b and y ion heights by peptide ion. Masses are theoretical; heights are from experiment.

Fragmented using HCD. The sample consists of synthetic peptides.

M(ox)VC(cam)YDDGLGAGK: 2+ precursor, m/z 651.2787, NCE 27
1154.515[8] "y11"
1098.423[1] "b10"
1055.446[100] "y10"
970.365[1] "b8"
895.416[48] "y9"
857.280[1] "b7"
800.259[2] "b6"
732.352[29] "y8"
685.232[2] "b5"
617.325[17] "y7"
577.761[2] "y11++"
570.205[2] "b4"
528.227[15] "y10++"
502.298[18] "y6"
445.277[4] "y5"
407.142[30] "b3"
332.193[25] "y4"
275.171[8] "y3"
247.111[33] "b2"
204.134[16] "y2"
147.113[3] "y1"

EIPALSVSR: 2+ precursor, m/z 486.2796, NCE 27
729.425[38] "y7"
632.373[9] "y6"
561.336[14] "y5"
524.308[1] "b5"
448.251[10] "y4"
421.758[1] "y8++"
411.224[1] "b4"
365.216[100] "y7++"
361.219[2] "y3"
340.187[1] "b3"
281.171[1] "y5++"
262.151[1] "y2"
243.134[5] "b2"
175.119[1] "y1"

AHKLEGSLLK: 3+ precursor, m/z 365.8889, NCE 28
836.462[16] "b8"
723.378[18] "b7"
646.377[13] "y6"
517.334[24] "y5"
512.811[33] "y9++"
444.282[33] "y8++"
418.735[15] "b8++"
260.197[32] "y2"
209.103[32] "b2"
147.113[100] "y1"

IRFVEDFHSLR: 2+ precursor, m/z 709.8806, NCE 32
1244.642[8] "b10"
1149.569[44] "y9"
1131.558[11] "b9"
1002.500[18] "y8"
907.467[18] "b7"
903.432[16] "y7"
774.389[14] "y6"
760.399[99] "b6"
659.362[100] "y5"
575.288[9] "y9++"
566.283[26] "b9++"
522.767[13] "b8++"
512.294[7] "y4"
417.261[5] "b3"
375.235[8] "y3"
288.203[6] "y2"
270.192[14] "b2"
175.119[56] "y1"

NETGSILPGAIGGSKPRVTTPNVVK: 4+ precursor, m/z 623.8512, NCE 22
946.060[2] "y19++"
889.518[31] "y18++"
840.991[3] "y17++"
812.415[3] "b8"
793.452[3] "y24+++"
776.962[4] "y15++"
750.437[100] "y23+++"
720.420[12] "y14++"
716.755[52] "y22+++"
715.362[4] "b7"
697.748[11] "y21+++"
668.737[12] "y20+++"
631.042[35] "y19+++"
602.278[6] "b6"
593.348[49] "y18+++"
489.194[3] "b5"
480.616[1] "y14+++"
402.162[2] "b4"
345.140[11] "b3"
244.093[58] "b2"
173.128[1] "y3++"
147.113[2] "y1"

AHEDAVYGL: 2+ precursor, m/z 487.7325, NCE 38
843.363[1] "b8"
786.342[2] "b7"
623.278[47] "b6"
524.210[100] "b5"
453.173[60] "b4"
352.187[6] "y3"
338.146[26] "b3"
209.103[63] "b2"
189.123[68] "y2"
132.102[75] "y1"